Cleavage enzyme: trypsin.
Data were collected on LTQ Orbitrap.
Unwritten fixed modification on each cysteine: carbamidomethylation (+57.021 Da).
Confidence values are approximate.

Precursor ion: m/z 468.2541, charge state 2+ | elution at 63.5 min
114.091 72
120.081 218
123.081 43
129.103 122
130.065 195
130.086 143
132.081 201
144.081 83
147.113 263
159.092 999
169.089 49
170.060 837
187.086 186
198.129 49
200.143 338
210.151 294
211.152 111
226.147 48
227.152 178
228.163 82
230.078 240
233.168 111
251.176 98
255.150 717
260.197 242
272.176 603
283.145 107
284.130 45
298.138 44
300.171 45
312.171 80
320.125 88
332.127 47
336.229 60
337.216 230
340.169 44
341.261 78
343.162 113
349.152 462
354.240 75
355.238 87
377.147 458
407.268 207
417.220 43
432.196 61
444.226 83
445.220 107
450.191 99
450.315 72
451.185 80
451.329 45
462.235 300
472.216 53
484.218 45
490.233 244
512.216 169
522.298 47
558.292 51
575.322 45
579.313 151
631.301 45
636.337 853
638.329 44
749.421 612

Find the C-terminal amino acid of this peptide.
That is lysine (K).

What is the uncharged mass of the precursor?
Take the m/z, subtract 1.00728, multiply what remains by 2, and you get 934.494 Da.

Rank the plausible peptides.
1. WLGGDFIK (99%)

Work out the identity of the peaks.
imm. W 159.092, y6 636.337, y7 749.421, a2 272.176, internal GGDF 377.147, y1 147.113, y2 260.197, internal GGD 230.078, imm. F 120.081, y3 407.268, y5 579.313, y1-NH3 130.086, y1-H2O 129.103, internal LGGD 343.162, internal GDF 320.125, y4 522.298, b2 300.171